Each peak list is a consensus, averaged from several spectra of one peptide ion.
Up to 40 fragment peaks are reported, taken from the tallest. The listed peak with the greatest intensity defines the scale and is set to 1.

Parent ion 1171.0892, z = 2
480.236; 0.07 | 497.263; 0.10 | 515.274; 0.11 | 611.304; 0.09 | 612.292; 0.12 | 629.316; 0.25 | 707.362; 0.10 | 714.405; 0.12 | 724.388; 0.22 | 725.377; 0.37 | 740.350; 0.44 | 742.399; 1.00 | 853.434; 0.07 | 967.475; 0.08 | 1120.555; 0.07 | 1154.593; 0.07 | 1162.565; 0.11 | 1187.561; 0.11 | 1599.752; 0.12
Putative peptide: AGATTLNIPDTVGYNLPYEFGK
P(correct): 0.90
Elemental formula: C107H161N25O34; Explained intensity: 95%; Residues the ladder does not order: A1-L6, P9-V12, G13-Y14, P17-Y18, E19-K22
Annotated peaks:
480.236; 0.07 "y4+" | 497.263; 0.10 "b6-H2O+" | 515.274; 0.11 "b6+" | 611.304; 0.09 "b7-H2O+" | 612.292; 0.12 "b7-NH3+" | 629.316; 0.25 "b7+" | 707.362; 0.10 "none" | 714.405; 0.12 "a8+" | 724.388; 0.22 "b8-H2O+" | 725.377; 0.37 "b8-NH3+" | 740.350; 0.44 "y6+" | 742.399; 1.00 "b8+" | 853.434; 0.07 "y7+" | 967.475; 0.08 "y8+" | 1120.555; 0.07 "none" | 1154.593; 0.07 "b12+" | 1162.565; 0.11 "p-NH3++" | 1187.561; 0.11 "y10+" | 1599.752; 0.12 "y14+"

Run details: Sample from Zea mays. The peptide ions were fragmented by CID.